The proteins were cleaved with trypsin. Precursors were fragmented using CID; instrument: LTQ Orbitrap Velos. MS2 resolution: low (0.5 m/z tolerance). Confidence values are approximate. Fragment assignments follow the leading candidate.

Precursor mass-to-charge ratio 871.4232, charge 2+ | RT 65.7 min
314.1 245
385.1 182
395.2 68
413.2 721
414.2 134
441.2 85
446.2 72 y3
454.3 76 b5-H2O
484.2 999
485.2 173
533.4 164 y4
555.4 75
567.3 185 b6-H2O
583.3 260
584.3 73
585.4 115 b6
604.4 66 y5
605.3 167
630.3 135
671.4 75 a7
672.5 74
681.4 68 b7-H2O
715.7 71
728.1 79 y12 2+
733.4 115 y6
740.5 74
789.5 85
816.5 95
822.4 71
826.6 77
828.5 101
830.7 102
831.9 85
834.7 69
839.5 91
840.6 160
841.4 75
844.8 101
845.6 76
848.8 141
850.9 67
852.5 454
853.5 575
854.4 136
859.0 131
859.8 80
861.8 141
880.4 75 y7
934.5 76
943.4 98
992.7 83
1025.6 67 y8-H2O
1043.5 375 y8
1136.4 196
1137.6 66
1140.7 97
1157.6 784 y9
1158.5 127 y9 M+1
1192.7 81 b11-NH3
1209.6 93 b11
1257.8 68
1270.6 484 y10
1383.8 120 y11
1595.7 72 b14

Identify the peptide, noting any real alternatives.
GTEALLNYM[+15.9949]EASWLK - 99%

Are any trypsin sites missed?
None were missed.

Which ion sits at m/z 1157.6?
At m/z 1157.6 the ion is y9, which denotes the last 9 residues (NYMEASWLK), charge 1+.